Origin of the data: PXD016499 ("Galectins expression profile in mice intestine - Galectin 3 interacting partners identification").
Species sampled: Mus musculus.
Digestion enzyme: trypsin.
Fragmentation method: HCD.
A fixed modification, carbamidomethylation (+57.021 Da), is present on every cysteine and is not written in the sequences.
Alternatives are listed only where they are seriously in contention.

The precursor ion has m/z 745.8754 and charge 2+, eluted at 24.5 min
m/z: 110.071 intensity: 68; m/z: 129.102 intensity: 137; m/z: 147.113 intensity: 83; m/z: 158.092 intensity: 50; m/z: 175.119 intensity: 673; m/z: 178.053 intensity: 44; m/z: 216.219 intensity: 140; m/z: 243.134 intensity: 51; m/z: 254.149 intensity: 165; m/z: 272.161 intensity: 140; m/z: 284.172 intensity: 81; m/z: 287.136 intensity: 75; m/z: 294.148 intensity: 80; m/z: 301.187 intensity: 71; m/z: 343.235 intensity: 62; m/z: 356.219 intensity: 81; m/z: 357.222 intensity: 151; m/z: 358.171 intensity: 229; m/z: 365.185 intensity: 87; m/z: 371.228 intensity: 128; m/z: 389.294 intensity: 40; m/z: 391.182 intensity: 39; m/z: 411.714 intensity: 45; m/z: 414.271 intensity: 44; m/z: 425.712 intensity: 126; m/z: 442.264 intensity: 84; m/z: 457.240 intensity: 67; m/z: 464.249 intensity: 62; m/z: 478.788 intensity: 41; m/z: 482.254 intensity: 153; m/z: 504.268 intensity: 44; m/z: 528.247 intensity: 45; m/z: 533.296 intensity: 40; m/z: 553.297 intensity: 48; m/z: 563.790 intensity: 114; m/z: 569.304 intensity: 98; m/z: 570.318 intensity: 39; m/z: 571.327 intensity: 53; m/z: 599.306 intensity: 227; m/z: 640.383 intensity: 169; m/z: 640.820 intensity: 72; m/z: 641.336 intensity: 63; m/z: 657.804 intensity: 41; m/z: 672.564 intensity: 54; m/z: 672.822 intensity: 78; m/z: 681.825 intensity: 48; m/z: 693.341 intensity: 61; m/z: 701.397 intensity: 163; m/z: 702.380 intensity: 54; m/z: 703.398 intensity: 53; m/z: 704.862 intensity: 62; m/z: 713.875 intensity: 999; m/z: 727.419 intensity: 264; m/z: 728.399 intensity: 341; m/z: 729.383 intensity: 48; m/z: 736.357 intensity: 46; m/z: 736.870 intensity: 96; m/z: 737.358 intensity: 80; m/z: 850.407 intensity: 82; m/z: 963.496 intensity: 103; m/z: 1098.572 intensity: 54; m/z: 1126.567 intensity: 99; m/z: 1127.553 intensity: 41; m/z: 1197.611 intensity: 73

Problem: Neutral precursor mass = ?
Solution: Neutral mass: 1489.736 Da; formula: (m/z − 1.00728) × 2.

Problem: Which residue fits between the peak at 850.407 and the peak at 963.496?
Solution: Here the gap is 113.089, a match for leucine or isoleucine (L/I) with its residue mass of 113.084.

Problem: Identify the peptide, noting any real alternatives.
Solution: {"VTRPDSGHLYAM(+15.99)K": "secure"}

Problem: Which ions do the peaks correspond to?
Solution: 147.113 -> y1, 294.148 -> y2, 365.185 -> y3, 528.247 -> y4, 641.336 -> y5, 357.222 -> b3, 569.304 -> b5, 850.407 -> b8, 425.712 -> b8(2+), 963.496 -> b9, 482.254 -> b9(2+), 1126.567 -> b10, 563.790 -> b10(2+), 1197.611 -> b11, 599.306 -> b11(2+), 672.822 -> b12(2+), 129.102 -> y1-18, 301.187 -> y3-64, 464.249 -> y4-64, 1098.572 -> a10, 713.875 -> precursor-64(2+), 736.870 -> precursor-18(2+), 737.358 -> precursor-17(2+), 110.071 -> imm(H)

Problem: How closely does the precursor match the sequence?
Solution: By calculation the m/z is 745.8747, which means an error of +1.0 ppm.